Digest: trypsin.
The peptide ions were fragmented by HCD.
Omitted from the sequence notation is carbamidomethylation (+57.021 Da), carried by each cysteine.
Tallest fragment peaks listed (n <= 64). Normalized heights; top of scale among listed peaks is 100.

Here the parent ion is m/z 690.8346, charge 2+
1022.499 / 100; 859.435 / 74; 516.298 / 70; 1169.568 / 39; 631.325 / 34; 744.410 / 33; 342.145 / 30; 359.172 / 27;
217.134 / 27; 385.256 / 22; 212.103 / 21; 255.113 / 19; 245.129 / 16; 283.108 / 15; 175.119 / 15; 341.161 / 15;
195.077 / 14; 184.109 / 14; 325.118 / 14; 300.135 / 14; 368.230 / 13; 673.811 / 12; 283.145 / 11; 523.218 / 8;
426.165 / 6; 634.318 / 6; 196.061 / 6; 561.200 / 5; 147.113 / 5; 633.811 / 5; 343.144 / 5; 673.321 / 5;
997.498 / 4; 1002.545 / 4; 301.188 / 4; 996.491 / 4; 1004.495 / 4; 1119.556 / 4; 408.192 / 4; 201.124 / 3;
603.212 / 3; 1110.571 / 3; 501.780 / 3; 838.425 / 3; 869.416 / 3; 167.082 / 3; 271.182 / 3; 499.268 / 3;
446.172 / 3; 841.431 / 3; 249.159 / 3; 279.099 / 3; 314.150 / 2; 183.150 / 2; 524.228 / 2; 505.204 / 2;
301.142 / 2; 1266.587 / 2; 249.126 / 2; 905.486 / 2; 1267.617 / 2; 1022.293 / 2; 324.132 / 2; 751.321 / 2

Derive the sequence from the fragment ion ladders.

The precursor appears at m/z 690.8346 with charge 2+; its neutral mass is 1379.655 Da.

The y ladder begins at 19.018 (water plus a proton) and is read from the C-terminus:
y1 175.119: +156.101 = R
y3 385.256: +210.137 = a gap that could be L/I + P
y4 516.298: +131.042 = M
y5 631.325: +115.027 = D
y6 744.410: +113.085 = L/I
y7 859.435: +115.025 = D
y8 1022.499: +163.064 = Y
y9 1169.568: +147.069 = F
MH+ minus the last y ion: 211.09 = a gap that could be N + P

Series: b; read from: N-terminus; start: a proton (1.007):
b2 212.103: +211.096 = a gap that could be N + P
b3 359.172: +147.069 = F

Partial sequence: (211.096 Da)FYDLDM(210.137 Da)R. L stands for leucine or isoleucine, which have the same mass.

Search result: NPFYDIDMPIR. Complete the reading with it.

211.096: NP, 211.096 by calculation
210.137: PI, 210.137 by calculation
Total: 1379.654 Da calculated, 1379.655 Da from the precursor.

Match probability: 99%
Labelled peaks: y8 (1022.499); y7 (859.435); y4 (516.298); y9 (1169.568); y5 (631.325); y6 (744.410); b3-NH3 (342.145); b3 (359.172); int PF-CO (217.134); y3 (385.256); b2 (212.103); int PF (245.129); y1 (175.119); b3-H2O (341.161); b2-NH3 (195.077); a2 (184.109); y3-NH3 (368.230); int PFYD (523.218); int FYD (426.165); y10 2+ isotope (634.318); y10 2+ (633.811); y8-H2O (1004.495); int PFY (408.192); y4-NH3 (499.268); y7-H2O (841.431); int YD (279.099); b4-NH3 (505.204)